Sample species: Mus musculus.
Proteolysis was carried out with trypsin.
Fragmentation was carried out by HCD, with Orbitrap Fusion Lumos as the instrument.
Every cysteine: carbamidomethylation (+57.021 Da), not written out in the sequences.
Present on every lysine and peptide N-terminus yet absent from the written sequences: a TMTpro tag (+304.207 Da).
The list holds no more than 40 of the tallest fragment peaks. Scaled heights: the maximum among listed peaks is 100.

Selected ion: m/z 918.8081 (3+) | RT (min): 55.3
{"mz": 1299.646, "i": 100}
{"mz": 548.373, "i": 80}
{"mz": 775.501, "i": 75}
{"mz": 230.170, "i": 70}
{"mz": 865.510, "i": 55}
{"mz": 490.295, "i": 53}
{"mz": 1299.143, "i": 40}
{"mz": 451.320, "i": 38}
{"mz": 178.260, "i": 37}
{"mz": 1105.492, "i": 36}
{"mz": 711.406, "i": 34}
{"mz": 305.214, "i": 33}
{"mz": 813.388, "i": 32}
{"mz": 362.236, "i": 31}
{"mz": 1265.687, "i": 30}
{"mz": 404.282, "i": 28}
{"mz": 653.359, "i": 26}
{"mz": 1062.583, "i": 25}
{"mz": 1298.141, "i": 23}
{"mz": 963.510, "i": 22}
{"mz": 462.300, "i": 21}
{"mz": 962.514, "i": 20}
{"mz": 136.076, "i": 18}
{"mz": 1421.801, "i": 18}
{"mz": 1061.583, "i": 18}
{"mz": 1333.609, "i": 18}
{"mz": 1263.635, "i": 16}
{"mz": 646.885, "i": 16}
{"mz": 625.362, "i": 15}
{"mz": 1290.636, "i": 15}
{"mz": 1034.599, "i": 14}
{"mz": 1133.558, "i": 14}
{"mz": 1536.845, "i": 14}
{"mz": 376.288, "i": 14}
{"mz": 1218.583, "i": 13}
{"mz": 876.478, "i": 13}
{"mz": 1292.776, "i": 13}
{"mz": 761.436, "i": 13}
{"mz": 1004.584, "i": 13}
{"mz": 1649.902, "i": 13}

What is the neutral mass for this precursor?
Take the m/z, subtract 1.00728, multiply what remains by 3, and you get 2753.402 Da.

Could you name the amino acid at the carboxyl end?
K (lysine).

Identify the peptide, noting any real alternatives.
GQYCYELDETAVRPGYPK
Assignment confidence: 99%

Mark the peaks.
- imm. Y, 136.076
- tag ion, 305.214
- b1, 362.236
- y1, 451.320
- a2, 462.300
- b2, 490.295
- y2, 548.373
- a3, 625.362
- y9++, 646.885
- b3, 653.359
- y10++, 711.406
- b4, 813.388
- y5, 865.510
- y14-H2O++, 962.514
- y6-NH3, 1004.584
- b6, 1105.492
- b7, 1218.583
- y9, 1292.776
- b8, 1333.609
- y10, 1421.801
- y11, 1536.845
- y12, 1649.902

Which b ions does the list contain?
b1, b2, b3, b4, b6, b7 and b8.